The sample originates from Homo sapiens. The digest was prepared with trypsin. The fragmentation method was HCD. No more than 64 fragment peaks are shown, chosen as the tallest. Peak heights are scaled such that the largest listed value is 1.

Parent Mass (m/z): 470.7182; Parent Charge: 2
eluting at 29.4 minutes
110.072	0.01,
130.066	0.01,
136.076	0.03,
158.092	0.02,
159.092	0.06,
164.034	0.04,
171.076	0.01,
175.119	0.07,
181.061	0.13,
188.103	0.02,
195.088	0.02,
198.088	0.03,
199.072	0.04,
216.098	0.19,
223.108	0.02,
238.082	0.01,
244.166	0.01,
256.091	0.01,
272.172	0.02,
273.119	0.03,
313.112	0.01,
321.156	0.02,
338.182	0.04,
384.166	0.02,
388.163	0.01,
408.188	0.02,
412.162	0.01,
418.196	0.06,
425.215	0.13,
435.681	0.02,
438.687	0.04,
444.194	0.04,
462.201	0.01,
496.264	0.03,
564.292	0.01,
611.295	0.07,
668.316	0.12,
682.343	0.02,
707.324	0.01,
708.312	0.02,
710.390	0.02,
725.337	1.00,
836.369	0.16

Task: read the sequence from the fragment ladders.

The neutral mass calculated from the precursor m/z 470.7182 and charge 2+ is 939.422 Da.

Series: y; read from: C-terminus; start: water plus a proton (19.018):
y1 175.119: +156.101 = R
y2 338.182: +163.063 = Y
y3 425.215: +87.033 = S
y4 611.295: +186.080 = W
y5 668.316: +57.021 = G
y6 725.337: +57.021 = G
Delta mass, final y ion to intact peptide (MH+): 215.09 = a gap (could be N + T, or Q + S, in either order)

Beginning at a proton (1.007), read the b ions from the N-terminus:
b2 216.098: +215.091 = a gap (could be N + T, or Q + S, in either order)
b3 273.119: +57.021 = G

These steps get as far as [215.091]GGWSYR, leaving the gaps open.

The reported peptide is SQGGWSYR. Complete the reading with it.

215.091 Da is SQ, whose residues add up to 215.091.
Its calculated mass is 939.420 Da, and the precursor gives 939.422.

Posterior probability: 99%
Matched peaks:
m/z 725.337: y6
m/z 216.098: b2
m/z 836.369: y7-NH3
m/z 425.215: y3
m/z 668.316: y5
m/z 175.119: y1
m/z 611.295: y4
m/z 418.196: y7-H2O++
m/z 159.092: immonium W
m/z 199.072: b2-NH3
m/z 338.182: y2
m/z 136.076: immonium Y
m/z 273.119: b3
m/z 198.088: b2-H2O
m/z 408.188: y3-NH3
m/z 708.312: y6-NH3
m/z 321.156: y2-NH3
m/z 188.103: a2
m/z 158.092: y1-NH3
m/z 707.324: y6-H2O
m/z 313.112: b4-NH3
m/z 256.091: b3-NH3
m/z 462.201: p-NH3++
m/z 388.163: int GGWS